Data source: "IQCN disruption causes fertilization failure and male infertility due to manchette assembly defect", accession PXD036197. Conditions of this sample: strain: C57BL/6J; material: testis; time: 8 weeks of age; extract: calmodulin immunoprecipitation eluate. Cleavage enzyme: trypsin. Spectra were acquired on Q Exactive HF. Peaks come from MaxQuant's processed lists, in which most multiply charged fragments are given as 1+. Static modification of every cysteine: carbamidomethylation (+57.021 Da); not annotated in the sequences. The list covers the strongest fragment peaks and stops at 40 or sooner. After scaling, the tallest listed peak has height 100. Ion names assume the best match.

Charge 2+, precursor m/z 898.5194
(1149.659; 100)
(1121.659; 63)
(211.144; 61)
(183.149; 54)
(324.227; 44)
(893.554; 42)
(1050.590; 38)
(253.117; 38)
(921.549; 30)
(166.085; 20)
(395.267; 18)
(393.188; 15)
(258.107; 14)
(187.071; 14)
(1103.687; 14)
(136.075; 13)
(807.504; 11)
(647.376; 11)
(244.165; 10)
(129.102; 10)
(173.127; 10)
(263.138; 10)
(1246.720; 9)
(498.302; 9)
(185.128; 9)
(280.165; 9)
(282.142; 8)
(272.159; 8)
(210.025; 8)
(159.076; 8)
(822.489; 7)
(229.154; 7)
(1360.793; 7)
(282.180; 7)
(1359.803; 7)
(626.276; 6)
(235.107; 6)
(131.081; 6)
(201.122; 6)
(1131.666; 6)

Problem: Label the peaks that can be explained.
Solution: [(166.085, "y1 +F"), (253.117, "y2 +S"), (647.376, "y6"), (498.302, "b4"), (807.504, "b7 +PVL"), (1050.590, "b10 +GEG"), (1149.659, "b11 +V"), (1246.720, "b12 +P"), (1359.803, "b13 +I"), (235.107, "y2-H2O"), (201.122, "a2"), (1121.659, "a11"), (272.159, "LAS internal"), (324.227, "PIL internal"), (395.267, "PILA internal")]

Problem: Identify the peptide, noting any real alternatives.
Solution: IDLRPVLGEGVPILASF (prob. 98%)